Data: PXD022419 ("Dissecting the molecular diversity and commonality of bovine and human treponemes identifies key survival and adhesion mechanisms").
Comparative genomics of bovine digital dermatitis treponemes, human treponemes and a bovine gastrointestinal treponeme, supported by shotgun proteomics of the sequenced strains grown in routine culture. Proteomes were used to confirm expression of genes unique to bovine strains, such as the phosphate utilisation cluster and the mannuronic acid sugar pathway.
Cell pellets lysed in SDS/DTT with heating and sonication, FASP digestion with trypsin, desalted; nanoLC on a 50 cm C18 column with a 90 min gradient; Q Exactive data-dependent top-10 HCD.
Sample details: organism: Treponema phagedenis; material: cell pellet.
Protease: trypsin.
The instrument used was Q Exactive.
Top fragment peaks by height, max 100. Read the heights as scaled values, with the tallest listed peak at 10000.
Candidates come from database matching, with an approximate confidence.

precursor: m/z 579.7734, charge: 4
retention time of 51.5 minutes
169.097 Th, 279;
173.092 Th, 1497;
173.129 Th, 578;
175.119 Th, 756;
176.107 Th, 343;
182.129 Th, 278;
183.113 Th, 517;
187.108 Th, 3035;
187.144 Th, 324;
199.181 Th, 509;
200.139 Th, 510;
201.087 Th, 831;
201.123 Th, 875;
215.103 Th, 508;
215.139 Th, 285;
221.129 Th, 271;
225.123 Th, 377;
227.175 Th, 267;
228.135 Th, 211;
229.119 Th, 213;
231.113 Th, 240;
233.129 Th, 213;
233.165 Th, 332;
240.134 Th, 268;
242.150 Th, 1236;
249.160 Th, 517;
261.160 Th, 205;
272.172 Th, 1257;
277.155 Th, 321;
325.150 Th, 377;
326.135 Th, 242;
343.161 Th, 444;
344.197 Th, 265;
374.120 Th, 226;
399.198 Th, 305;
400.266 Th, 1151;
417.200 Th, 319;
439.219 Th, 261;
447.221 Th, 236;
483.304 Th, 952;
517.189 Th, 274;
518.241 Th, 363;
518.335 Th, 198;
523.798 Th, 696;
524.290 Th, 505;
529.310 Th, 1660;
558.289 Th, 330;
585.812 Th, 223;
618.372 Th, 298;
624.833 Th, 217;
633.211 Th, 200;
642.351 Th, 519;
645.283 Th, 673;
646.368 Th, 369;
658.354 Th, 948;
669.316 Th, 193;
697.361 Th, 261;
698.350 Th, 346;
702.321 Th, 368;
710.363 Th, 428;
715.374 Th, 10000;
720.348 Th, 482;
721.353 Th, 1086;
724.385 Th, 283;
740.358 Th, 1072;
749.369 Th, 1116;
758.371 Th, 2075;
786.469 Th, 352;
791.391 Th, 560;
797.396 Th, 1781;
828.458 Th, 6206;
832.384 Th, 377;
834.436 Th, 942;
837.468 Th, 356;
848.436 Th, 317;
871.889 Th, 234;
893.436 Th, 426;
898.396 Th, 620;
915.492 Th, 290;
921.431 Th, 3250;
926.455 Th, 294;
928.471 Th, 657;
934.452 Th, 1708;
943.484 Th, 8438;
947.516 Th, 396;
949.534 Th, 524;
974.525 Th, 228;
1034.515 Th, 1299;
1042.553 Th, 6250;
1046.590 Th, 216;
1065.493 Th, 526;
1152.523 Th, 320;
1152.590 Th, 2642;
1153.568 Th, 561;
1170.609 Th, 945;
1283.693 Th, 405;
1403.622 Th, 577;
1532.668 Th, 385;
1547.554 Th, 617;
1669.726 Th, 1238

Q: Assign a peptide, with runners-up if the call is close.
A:
- DVFTLAHEGGHSMHSWYSVR: 0.99

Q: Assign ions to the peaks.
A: 187.108 = a2, 797.396 = y6, 934.452 = y7, 1669.726 = y14, 175.119 = y1, 1403.622 = y12, 1065.493 = y8, 215.103 = b2, 524.290 = y4, 710.363 = y5, 1532.668 = y13, 702.321 = y12^2, 558.289 = b5-H2O, 1152.523 = y9, 399.198 = y6^2, 344.197 = y3-NH3
Probably co-isolated: AENSDKLYILQVDIGEEKPR, charge 4, m/z 580.06; its peaks: 201.087 = b2, 272.172 = y2, 400.266 = y3, 517.189 = b5, 529.310 = y4, 645.283 = b6, 658.354 = y5, 715.374 = y6, 758.371 = b7, 828.458 = y7, 921.431 = b8, 943.484 = y8, 1034.515 = b9, 1042.553 = y9, 1170.609 = y10, 1283.693 = y11